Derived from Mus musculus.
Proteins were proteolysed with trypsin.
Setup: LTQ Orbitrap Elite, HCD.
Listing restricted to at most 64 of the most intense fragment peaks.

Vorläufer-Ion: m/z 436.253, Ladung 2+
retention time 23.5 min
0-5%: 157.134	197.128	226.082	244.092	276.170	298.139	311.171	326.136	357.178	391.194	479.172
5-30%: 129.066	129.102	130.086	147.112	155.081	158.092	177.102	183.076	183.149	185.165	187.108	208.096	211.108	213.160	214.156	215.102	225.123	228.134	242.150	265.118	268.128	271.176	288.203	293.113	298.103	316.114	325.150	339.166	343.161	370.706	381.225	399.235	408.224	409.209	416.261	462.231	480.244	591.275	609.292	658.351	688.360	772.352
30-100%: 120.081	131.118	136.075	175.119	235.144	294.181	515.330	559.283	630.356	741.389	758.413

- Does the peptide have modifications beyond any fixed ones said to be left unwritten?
  No modification to report.

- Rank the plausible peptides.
  LQDVQIR
Assignment confidence: 0.99

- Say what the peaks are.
  175.12 is y(1); 288.20 is y(2); 416.26 is y(3); 515.33 is y(4); 630.36 is y(5); 758.41 is y(6); 242.15 is b(2); 357.18 is b(3); 158.09 is y(1)-NH3; 271.18 is y(2)-NH3; 399.24 is y(3)-NH3; 741.39 is y(6)-NH3; 370.71 is y(6)-H2O^2; 225.12 is b(2)-NH3; 339.17 is b(3)-H2O; 214.16 is a(2); 343.16 is QDV internal

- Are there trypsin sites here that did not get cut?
  Zero.